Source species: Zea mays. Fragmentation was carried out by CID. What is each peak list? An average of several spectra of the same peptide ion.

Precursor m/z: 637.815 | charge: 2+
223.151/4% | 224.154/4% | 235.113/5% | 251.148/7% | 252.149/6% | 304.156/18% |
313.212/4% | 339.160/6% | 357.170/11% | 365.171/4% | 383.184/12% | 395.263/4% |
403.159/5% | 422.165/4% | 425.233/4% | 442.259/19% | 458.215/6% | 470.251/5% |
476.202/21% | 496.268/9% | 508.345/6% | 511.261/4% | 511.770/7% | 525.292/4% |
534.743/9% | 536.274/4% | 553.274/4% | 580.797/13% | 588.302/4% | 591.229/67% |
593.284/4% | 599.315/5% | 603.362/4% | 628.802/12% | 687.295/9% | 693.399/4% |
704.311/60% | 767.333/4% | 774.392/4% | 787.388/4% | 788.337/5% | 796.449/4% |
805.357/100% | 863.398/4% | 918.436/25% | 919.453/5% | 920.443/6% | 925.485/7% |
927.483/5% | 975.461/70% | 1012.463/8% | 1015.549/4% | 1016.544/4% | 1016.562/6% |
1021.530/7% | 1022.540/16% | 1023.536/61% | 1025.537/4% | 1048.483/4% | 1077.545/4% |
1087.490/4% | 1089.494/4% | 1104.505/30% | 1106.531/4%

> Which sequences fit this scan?
1. GIEGLTLDGDER: 99%

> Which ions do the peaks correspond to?
304.16: y_2; 339.16: b_4-H2O; 357.17: b_4; 442.26: a_5; 470.25: b_5; 476.20: y_4; 591.23: y_5; 628.80: parent-H2O++; 704.31: y_6; 788.34: y_7-NH3; 805.36: y_7; 918.44: y_8; 919.45: y_8 iso1; 975.46: y_9; 1104.51: y_10